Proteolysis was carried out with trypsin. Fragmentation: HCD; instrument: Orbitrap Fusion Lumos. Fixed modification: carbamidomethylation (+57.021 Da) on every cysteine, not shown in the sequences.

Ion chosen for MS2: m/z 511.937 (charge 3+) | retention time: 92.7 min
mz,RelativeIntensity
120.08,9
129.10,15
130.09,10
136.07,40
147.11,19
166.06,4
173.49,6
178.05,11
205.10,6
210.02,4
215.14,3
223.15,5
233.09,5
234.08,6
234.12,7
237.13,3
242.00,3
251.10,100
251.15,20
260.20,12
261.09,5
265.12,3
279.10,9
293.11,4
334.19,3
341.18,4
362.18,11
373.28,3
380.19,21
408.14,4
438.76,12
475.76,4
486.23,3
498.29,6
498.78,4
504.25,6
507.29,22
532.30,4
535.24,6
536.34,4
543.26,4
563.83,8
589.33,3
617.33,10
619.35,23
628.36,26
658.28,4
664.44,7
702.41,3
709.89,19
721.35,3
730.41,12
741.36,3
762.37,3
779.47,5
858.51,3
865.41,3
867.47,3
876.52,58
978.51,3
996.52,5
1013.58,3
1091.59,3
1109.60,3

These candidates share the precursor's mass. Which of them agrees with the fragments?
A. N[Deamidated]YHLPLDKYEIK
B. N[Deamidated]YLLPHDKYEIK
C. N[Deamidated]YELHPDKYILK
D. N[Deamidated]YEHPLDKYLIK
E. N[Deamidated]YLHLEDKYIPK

Which one? C, N[Deamidated]YELHPDKYILK. Ion matches (b and y): 5 for A, 5 for B, 16 for C, 11 for D and 4 for E.

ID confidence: 99%
Assigned peaks: [(129.10, "y1-H2O+"), (130.09, "y1-NH3+"), (136.07, "imm. Y"), (147.11, "y1+"), (223.15, "internal-LH-CO"), (251.10, "a2+"), (251.15, "internal-LH"), (260.20, "y2+"), (261.09, "b2-H2O+"), (265.12, "internal-YE-CO"), (279.10, "b2+"), (293.11, "internal-YE"), (341.18, "internal-PDK"), (362.18, "internal-ELH-H2O"), (373.28, "y3+"), (380.19, "internal-ELH"), (408.14, "b3+"), (438.76, "y7++"), (498.29, "y8-H2O++"), (498.78, "y8-NH3++"), (504.25, "internal-PDKY"), (507.29, "y8++"), (536.34, "y4+"), (543.26, "internal-YELH"), (563.83, "y9++"), (617.33, "internal-PDKYI"), (619.35, "y10-H2O++"), (628.36, "y10++"), (658.28, "b5+"), (664.44, "y5+"), (709.89, "y11++"), (730.41, "internal-PDKYIL"), (779.47, "y6+"), (858.51, "y7-H2O+"), (876.52, "y7+"), (1013.58, "y8+")]